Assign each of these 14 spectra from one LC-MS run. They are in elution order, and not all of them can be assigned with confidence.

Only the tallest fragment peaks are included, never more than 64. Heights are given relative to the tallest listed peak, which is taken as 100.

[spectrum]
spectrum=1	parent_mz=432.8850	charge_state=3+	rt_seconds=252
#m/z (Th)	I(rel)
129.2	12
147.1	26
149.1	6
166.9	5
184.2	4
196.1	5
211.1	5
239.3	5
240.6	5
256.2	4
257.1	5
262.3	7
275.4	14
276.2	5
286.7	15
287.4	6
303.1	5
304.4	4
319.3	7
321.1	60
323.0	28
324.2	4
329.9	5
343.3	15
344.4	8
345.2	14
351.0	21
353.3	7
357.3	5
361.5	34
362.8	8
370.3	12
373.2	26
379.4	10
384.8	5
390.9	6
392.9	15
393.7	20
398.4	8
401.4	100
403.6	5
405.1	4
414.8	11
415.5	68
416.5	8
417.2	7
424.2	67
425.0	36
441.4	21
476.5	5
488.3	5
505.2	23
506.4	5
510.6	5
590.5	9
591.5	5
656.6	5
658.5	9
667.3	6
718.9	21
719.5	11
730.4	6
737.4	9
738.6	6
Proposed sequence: no confident match

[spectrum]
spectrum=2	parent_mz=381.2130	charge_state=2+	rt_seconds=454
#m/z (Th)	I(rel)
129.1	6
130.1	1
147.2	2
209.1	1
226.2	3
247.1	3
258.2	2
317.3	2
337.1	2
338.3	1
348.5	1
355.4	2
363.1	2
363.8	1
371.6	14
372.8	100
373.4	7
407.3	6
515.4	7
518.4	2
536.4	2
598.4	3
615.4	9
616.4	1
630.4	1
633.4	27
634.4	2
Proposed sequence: not identified

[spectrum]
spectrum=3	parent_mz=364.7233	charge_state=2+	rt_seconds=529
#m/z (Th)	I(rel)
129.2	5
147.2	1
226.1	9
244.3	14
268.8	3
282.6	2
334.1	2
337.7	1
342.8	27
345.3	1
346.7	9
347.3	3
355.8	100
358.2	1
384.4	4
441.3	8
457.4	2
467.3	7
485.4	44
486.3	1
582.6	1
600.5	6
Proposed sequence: RAGVTPK
Probability correct: 70%
Peak identities:
147.2,y1
226.1,y2-H2O
244.3,y2
345.3,y3
355.8,precursor-H2O^2
384.4,b4
457.4,a5
467.3,b5-H2O
485.4,b5
486.3,b5 iso1

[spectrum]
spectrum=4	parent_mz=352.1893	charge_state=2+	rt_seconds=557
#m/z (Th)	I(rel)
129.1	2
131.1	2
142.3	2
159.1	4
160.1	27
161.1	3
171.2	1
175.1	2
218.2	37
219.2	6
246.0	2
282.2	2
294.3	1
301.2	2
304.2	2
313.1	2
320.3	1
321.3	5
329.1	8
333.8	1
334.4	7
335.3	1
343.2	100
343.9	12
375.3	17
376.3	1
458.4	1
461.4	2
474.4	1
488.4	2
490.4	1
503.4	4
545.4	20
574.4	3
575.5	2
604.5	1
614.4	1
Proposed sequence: GTGIAER
Probability correct: 85%
Modified residues: none
Matched intensity: 53%
Cleavages seen: 2 of 6
Protein: N-acetyltransferase (BatF92_02590, A0A0P0FA92)
Stretches of unproven order: G1-T2, G3-I4, A5-R7
Peak identities:
159.1,b2
301.2,a4
329.1,b4
343.2,precursor-H2O^2
375.3,y3
376.3,y3 iso1
545.4,y5

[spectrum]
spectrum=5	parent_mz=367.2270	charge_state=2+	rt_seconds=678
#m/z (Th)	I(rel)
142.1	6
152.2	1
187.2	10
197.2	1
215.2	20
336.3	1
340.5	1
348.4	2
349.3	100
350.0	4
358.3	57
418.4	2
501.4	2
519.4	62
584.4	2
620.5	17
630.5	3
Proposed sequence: ITTTVAK
Probability correct: 80%
Peak identities:
187.2,a2
197.2,b2-H2O
215.2,b2
358.3,precursor-H2O^2
501.4,y5-H2O
519.4,y5
620.5,y6

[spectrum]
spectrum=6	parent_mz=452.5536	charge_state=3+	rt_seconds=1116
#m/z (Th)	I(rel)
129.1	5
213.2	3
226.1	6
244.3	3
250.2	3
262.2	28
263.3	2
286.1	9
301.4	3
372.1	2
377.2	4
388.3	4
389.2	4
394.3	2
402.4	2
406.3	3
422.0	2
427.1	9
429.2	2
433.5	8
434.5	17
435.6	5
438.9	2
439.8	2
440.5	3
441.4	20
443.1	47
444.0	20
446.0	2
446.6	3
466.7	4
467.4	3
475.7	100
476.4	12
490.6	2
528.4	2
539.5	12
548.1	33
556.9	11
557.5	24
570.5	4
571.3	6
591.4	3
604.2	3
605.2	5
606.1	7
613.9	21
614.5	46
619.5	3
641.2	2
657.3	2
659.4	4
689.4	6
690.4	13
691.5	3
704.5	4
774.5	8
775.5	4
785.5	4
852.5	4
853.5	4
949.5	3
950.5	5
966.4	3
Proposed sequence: none found

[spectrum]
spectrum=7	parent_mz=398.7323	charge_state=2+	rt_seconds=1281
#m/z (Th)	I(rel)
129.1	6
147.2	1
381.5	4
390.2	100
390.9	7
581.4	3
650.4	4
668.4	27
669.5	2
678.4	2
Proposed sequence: KSALSYK
Probability correct: 80%
Peak identities:
129.1,y1-H2O
147.2,y1
390.2,precursor-H2O^2
581.4,y5
668.4,y6
669.5,y6 iso1

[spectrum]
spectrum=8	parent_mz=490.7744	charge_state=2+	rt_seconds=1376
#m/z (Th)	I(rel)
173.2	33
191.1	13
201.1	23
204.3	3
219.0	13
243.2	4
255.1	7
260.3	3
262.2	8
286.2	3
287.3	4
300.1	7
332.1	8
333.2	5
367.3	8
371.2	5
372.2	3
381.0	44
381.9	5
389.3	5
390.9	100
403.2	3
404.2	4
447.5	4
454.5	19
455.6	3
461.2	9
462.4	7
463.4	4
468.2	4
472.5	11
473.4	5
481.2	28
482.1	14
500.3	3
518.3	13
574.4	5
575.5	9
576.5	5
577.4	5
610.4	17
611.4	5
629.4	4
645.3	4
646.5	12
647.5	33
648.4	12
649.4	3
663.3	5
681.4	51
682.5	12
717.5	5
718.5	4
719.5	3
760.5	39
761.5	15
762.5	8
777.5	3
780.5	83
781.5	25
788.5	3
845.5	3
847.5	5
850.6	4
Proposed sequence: SIVADKYGK
Probability correct: 90%
Modified residues: none
Matched intensity: 52%
Cleavages seen: 5 of 8
Protein: Triosephosphate isomerase (tpiA, Q8A0U2)
Stretches of unproven order: S1-I2, D5-K6, G8-K9
Peak identities:
173.2,a2
201.1,b2
204.3,y2
367.3,y3
390.9,y7^2
468.2,b5-H2O
610.4,y5
611.4,y5 iso1
663.3,y6-H2O
681.4,y6
682.5,y6 iso1
760.5,b7-NH3
761.5,b7-NH3 iso1
777.5,b7
780.5,y7
781.5,y7 iso1

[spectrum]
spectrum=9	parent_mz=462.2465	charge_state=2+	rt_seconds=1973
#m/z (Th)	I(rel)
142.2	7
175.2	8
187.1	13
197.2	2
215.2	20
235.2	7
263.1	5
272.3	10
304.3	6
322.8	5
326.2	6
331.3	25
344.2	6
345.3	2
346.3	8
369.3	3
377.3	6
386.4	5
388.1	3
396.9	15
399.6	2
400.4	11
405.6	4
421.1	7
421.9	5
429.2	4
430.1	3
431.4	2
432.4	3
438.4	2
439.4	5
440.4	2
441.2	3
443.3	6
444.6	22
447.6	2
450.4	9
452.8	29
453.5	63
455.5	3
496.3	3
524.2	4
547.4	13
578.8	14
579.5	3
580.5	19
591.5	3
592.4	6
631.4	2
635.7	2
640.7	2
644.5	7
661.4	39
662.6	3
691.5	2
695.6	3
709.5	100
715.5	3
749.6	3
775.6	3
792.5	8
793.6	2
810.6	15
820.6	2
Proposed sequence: ITELYER
Probability correct: 75%
Peak identities:
175.2,y1
187.1,a2
197.2,b2-H2O
215.2,b2
304.3,y2
344.2,b3
346.3,y5-H2O^2
396.9,y6-H2O^2
439.4,b4-H2O
450.4,y3-NH3
453.5,precursor-H2O^2
580.5,y4
592.4,a5
691.5,y5-H2O
709.5,y5
749.6,b6
792.5,y6-H2O
810.6,y6

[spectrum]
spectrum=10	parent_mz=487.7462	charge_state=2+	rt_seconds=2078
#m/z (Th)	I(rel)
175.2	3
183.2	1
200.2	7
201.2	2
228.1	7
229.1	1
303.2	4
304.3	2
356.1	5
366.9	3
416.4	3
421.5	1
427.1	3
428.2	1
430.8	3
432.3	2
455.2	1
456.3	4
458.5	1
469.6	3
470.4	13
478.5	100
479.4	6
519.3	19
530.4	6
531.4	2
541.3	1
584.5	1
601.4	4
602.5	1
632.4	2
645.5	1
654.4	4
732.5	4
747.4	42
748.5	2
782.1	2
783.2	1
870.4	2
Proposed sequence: unknown

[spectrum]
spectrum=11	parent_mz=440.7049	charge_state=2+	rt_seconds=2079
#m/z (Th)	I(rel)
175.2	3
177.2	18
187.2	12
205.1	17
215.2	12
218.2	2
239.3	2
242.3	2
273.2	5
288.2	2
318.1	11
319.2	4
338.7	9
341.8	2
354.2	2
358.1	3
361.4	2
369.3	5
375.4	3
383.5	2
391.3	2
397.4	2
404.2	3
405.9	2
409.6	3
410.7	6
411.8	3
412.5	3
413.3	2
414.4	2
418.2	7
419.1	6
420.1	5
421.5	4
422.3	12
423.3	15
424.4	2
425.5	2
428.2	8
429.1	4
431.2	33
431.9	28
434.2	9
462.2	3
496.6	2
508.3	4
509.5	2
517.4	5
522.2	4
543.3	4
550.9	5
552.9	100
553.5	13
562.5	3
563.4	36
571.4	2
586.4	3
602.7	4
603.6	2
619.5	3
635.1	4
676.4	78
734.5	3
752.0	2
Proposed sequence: GFLEDGDK
Probability correct: 95%
Modified residues: none
Matched intensity: 39%
Cleavages seen: 4 of 7
Protein: Translation initiation factor IF-3 (infC, Q8AAP1)
Stretches of unproven order: G1-F2, D5-D7
Peak identities:
177.2,a2
187.2,b2-H2O
205.1,b2
318.1,b3
338.7,y6^2
431.9,precursor-H2O^2
434.2,y4
563.4,y5
676.4,y6
734.5,b7

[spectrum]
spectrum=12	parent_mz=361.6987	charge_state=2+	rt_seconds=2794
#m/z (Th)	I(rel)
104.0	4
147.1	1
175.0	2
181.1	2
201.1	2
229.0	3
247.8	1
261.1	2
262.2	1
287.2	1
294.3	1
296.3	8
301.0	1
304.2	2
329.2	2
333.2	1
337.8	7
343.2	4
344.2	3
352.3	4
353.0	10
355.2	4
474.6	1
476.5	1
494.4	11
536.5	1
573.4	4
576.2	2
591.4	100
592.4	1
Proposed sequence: unassigned

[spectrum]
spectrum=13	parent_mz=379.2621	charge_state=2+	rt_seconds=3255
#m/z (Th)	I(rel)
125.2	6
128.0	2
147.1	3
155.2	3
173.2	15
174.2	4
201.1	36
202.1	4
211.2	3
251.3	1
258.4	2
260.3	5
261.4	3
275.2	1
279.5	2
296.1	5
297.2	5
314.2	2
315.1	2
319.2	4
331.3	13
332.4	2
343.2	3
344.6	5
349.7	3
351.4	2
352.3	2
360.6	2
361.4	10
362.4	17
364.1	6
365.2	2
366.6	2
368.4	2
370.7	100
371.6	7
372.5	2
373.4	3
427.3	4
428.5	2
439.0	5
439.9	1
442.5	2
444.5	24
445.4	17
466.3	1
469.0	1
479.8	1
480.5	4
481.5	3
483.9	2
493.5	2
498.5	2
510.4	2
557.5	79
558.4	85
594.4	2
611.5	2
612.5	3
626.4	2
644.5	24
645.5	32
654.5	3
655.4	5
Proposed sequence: LSILALK
Probability correct: 90%
Modified residues: none
Matched intensity: 51%
Cleavages seen: 6 of 6
Stretches of unproven order: none
Peak identities:
147.1,y1
173.2,a2
201.1,b2
260.3,y2
331.3,y3
370.7,precursor-H2O^2
444.5,y4
480.5,b5-H2O
498.5,b5
557.5,y5
611.5,b6
626.4,y6-H2O
644.5,y6

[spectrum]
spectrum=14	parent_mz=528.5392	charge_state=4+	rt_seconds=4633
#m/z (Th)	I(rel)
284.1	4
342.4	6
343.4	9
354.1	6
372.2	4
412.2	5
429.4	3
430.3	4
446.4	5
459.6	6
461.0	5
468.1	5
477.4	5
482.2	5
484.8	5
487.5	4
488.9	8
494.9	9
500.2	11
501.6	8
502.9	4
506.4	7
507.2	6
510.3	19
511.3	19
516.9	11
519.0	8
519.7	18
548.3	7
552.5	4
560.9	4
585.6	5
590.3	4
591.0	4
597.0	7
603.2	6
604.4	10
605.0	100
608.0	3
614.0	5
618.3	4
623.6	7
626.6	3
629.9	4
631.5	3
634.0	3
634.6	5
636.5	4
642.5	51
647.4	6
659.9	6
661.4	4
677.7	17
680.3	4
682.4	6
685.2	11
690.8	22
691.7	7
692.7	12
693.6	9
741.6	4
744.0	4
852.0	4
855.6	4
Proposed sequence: not identified

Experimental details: Source organism: Bacteroides thetaiotaomicron. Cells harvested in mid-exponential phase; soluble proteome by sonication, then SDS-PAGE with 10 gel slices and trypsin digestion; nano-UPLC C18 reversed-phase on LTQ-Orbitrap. The sample: strain: 3731. The proteins had been digested by trypsin. Spectra were acquired by CID fragmentation; the instrument was LTQ Orbitrap Classic. Fragments were measured at unit resolution, so match them within 0.5 m/z.